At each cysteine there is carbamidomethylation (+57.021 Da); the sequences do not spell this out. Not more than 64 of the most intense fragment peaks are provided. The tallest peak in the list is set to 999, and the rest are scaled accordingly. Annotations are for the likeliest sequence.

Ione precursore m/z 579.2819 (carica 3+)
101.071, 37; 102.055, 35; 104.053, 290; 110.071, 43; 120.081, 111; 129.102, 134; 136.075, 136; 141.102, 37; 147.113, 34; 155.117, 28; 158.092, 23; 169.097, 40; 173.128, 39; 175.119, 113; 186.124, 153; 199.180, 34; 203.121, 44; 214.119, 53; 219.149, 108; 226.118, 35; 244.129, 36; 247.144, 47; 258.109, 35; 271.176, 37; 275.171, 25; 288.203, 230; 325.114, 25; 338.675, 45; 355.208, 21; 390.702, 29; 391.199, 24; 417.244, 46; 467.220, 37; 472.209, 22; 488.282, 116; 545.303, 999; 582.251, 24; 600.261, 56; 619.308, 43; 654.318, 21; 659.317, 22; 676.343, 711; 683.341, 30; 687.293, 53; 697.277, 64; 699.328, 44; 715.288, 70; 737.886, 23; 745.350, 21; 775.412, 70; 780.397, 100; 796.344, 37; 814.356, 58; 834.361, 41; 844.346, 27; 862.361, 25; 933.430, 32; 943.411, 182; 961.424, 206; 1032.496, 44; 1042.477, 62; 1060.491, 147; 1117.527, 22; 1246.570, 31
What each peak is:
175.119 y(1)
288.203 y(2)
417.244 y(3)
488.282 y(4)
545.303 y(5)
676.343 y(6)
338.675 y(6)++
775.412 y(7)
1117.527 y(11)
1246.570 y(12)
745.350 y(14)++
247.144 b(2)
619.308 b(5)
961.424 b(9)
1060.491 b(10)
158.092 y(1)-NH3
271.176 y(2)-NH3
659.317 y(6)-NH3
943.411 b(9)-H2O
472.209 b(9)-H2O++
1042.477 b(10)-H2O
219.149 a(2)
933.430 a(9)
1032.496 a(10)
244.129 int(DK)
258.109 int(GAE)
391.199 int(FDK)
102.055 imm E
104.053 imm M
120.081 imm F
Putative peptide: VFDKESN[-17.0265]GTVMGAELR - fair, 70%

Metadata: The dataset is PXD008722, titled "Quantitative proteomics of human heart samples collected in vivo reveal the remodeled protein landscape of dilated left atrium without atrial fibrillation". The biological material was derived from Homo sapiens. Conditions of this sample: material: right atrium biopsy; clinical group: mitral valve regurgitation; fraction: 12. Proteolysis was carried out with trypsin. The fragmentation method was HCD, and the measurements were made on Q Exactive.